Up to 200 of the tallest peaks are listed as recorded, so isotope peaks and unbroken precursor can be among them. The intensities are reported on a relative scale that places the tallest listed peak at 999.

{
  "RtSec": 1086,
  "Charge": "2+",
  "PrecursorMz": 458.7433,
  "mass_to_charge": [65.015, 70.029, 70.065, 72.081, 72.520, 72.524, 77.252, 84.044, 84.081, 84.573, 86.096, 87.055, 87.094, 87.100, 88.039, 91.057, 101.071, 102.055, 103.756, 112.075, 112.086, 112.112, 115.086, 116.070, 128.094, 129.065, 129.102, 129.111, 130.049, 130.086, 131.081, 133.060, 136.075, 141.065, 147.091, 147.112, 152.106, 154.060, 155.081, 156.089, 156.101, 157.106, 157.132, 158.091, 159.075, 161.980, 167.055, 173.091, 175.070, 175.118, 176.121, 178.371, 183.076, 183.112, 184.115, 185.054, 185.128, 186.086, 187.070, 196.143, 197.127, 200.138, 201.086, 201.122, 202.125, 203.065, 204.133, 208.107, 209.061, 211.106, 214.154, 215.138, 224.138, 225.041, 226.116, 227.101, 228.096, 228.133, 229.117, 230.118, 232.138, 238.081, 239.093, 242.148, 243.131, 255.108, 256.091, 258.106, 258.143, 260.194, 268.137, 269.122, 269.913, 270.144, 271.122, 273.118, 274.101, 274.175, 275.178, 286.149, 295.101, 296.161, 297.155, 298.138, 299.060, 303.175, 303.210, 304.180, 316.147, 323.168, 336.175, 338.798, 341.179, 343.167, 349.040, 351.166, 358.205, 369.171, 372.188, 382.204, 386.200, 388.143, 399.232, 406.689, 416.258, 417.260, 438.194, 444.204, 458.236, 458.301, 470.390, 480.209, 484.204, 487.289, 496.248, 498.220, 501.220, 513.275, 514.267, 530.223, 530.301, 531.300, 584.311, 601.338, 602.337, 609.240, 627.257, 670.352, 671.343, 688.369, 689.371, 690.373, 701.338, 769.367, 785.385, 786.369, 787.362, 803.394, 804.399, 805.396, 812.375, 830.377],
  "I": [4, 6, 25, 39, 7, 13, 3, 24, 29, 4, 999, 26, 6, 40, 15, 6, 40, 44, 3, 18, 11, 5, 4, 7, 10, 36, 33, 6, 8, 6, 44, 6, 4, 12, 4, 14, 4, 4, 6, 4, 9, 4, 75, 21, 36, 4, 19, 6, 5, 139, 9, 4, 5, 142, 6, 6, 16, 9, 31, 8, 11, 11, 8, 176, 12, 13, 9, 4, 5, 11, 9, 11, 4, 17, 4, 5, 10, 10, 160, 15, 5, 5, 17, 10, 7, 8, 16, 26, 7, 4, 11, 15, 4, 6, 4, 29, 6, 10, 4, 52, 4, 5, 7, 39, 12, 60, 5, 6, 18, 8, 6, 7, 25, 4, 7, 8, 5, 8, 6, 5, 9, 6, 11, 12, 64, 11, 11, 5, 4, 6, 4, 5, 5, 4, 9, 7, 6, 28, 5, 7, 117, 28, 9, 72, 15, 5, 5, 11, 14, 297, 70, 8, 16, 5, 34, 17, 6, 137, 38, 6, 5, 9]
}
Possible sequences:
#1 LDSANLQR - 99%
Elemental formula: C37H65N13O14
Theoretical neutral mass: 915.4774 Da
Mass error: -5.8 ppm
Matched intensity: 73%
Bond coverage: 7 of 7
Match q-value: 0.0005
Protein: Pentapeptide repeat protein (NITMOv2_3836, A0A0K2GGY8)
Location: 412-419
Protein's organism: Nitrospira moscoviensis
Order not shown by the fragments: none
Labelled peaks:
immonium Q-NH3: 84.044
immonium L/I: 86.096
immonium N: 87.055
immonium L/I 13C: 87.100
immonium D: 88.039
immonium Q: 101.071
immonium R-NH3: 112.086
immonium R: 129.111
internal SA-CO: 131.081
internal SA-H2O: 141.065
y1-H2O: 157.106
y1-NH3: 158.091
internal SA: 159.075
internal DS-CO: 175.070
y1: 175.118
y1 13C: 176.121
internal DS-H2O: 185.054
internal AN: 186.086
internal NL-CO: 200.138
a2: 201.122
a2 13C: 202.125
internal DS: 203.065
b2-H2O: 211.106
internal LQ-CO: 214.154
internal NL: 228.133
b2: 229.117
b2 13C: 230.118
internal LQ: 242.148
internal SAN-H2O: 255.108
internal DSA-H2O: 256.091
internal SAN: 273.118
internal DSA: 274.101
y2-NH3: 286.149
b3-H2O: 298.138
y2: 303.175
y2 13C: 304.180
b3: 316.147
y6-NH3²⁺: 336.175
b4-H2O: 369.171
internal SANL: 386.200
internal DSAN: 388.143
y3-NH3: 399.232
y3: 416.258
y3 13C: 417.260
b5-NH3: 484.204
y4-NH3: 513.275
y4: 530.301
y4 13C: 531.300
y5-NH3: 584.311
y5: 601.338
y5 13C: 602.337
y6-H2O: 670.352
y6-NH3: 671.343
y6: 688.369
y6 13C: 689.371
y6 13C2: 690.373
y7-H2O: 785.385
y7-NH3: 786.369
y7: 803.394
y7 13C: 804.399
y7 13C2: 805.396

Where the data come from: The biological source of the sample is Nitrospira moscoviensis. The sample: run type: fraction series; strain: M-1; genome: NZ_CP011801.1; material: cells; medium: NOB mineral salts medium with nitrite; setting: membrane bioreactor, steady state; extract: soluble protein fraction, high pH reversed-phase fractionated; fraction: high pH fraction 1. Proteins were proteolysed with trypsin. Data were collected on Q Exactive.